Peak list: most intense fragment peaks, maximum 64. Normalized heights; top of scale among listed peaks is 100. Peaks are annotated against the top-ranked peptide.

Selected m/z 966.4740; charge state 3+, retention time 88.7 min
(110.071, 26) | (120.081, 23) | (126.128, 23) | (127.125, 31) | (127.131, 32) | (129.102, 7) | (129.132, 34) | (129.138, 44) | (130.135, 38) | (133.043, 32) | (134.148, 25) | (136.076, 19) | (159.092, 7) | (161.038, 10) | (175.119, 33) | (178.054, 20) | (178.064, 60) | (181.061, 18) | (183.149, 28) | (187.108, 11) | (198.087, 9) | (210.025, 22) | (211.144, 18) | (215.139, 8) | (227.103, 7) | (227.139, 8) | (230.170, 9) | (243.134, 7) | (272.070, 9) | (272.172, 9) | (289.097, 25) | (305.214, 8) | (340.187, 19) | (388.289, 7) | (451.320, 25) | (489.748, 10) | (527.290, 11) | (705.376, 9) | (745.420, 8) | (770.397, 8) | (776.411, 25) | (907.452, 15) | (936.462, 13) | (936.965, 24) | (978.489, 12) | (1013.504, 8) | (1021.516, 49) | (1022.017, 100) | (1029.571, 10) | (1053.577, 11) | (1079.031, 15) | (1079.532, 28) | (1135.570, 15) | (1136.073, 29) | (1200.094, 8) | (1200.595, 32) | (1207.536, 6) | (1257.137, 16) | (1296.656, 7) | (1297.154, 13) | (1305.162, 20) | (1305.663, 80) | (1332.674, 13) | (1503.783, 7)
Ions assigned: {"110.071": "imm(H)", "120.081": "imm(F)", "133.043": "a1", "175.119": "y1", "272.070": "b2-NH3", "289.097": "b2", "340.187": "internal PLE", "527.290": "y8++", "705.376": "y11++", "936.462": "y15++", "936.965": "y15++ isotope", "1021.516": "y17++", "1022.017": "y17++ isotope", "1053.577": "y8", "1079.031": "y18++", "1079.532": "y18++ isotope", "1135.570": "y19++", "1136.073": "y19++ isotope", "1200.094": "y20++", "1296.656": "y10", "1305.162": "y22++"}
First choice: C[Carbamidomethyl]QPLELDGLGFEELQDLC[Carbamidomethyl]RQLHAR (0.90)
Precursor mass error: +1.4 ppm
Intensity explained: 39%
Protein: Troponin I, cardiac muscle (Tnni3, P48787)
Protein positions: 81-104
Stretches of unproven order: C1-Q2, P3-L4, G8-L9, G10-E13, Q15-D16, L17-A23

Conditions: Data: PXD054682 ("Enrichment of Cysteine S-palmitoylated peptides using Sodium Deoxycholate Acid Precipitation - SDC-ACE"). The study covers Acyrthosiphon pisum and Mus musculus. Sample details: material: tissue membrane protein fraction (pooled TMT mix of six tissues); tmt channels: kidney, heart, brain, liver, brown adipose tissue, white adipose tissue (2 replicates each), tissue mixture; extract: SDC-ACE enriched de-palmitoylated peptides; method: TMTpro labelling, high pH RP fractionation, Orbitrap Exploris 480, HCD; fraction: high pH fraction 03. The proteins underwent trypsin digestion. Precursors were fragmented using HCD.